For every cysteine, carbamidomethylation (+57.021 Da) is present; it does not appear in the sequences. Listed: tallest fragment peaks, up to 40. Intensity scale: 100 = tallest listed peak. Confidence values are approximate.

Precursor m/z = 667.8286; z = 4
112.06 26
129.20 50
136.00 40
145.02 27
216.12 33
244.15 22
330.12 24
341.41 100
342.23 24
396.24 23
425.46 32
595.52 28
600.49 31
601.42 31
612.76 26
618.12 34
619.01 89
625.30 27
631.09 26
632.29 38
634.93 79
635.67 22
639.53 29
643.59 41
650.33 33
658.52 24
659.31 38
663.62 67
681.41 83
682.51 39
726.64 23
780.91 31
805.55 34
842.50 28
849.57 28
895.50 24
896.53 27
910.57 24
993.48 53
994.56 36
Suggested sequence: unknown
Precursor neutral mass: 2667.285 Da

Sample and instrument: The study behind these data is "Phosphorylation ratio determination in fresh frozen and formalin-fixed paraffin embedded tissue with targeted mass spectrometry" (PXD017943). Sample organism: Homo sapiens. Conditions of this sample: material: fresh frozen brain tissue; clinical group: normal brain. MS used: Orbitrap Fusion Lumos. MS2 resolution: low (0.5 m/z tolerance).